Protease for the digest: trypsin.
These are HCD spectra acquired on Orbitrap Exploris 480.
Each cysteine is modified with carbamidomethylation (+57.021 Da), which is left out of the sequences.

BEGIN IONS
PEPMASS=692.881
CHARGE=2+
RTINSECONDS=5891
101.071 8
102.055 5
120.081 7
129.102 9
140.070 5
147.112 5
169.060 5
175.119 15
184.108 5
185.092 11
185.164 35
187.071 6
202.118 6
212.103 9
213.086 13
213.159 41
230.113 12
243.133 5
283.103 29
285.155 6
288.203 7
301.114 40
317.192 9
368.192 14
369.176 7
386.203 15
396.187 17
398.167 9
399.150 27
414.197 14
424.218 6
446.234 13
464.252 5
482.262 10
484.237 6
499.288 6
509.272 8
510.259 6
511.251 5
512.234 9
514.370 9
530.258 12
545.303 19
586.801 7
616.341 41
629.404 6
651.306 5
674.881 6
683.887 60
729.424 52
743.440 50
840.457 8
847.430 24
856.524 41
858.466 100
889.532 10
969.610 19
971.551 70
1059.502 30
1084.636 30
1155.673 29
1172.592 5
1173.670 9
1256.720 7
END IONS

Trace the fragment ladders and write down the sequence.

Since the precursor at m/z 692.881 has charge 2+, its neutral mass is 1383.747 Da.

y ions in order from the C-terminus, measured from water plus a proton (19.018):
y1 175.119: +156.101 = R
y3 317.192: +142.073 = perhaps A + A
y4 446.234: +129.042 = E
y5 545.303: +99.069 = V
y6 616.341: +71.038 = A
y7 729.424: +113.083 = L/I
y8 858.466: +129.042 = E
y9 971.551: +113.085 = L/I
y10 1084.636: +113.085 = L/I
Taking the last y ion from MH+ leaves 300.12 = possibly H + Y, or N + W (order not shown)

From the N-terminus, the b series, with one proton (1.007) as its origin:
b 187.071: +186.064 = possibly W, or A + D, or E + G (order not shown)
b 301.114: +114.043 = N
b 414.197: +113.083 = L/I

So far the sequence reads [gap 186.064]NLLELAVE[gap 142.073]R, with masses in place of the unread parts. Read L as L or I.

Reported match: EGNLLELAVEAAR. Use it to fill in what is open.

- EG: calculated 186.064, observed 186.064
- AA: calculated 142.074, observed 142.073
The peptide's calculated mass is 1383.736 Da.

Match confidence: 0.90
Peak annotations: 858.47 y_8+, 971.55 y_9+, 729.42 y_7+, 616.34 y_6+, 301.11 b_3+, 1084.64 y_10+, 283.10 b_3-H2O+, 545.30 y_5+, 396.19 b_4-H2O+, 386.20 a_4+, 175.12 y_1+, 414.20 b_4+, 446.23 y_4+, 317.19 y_3+, 509.27 b_5-H2O+, 510.26 b_5-NH3+, 285.16 int GNL, 187.07 b_2+, 102.06 a_1+, 243.13 int LE, 169.06 b_2-H2O+
Probably co-isolated: QTADLINDLILR, charge 2, m/z 692.89; its peaks: 230.11 b_2+, 288.20 y_2+, 514.37 y_4+, 743.44 y_6+, 856.52 y_7+, 969.61 y_8+, 1155.67 y_10+, 1256.72 y_11+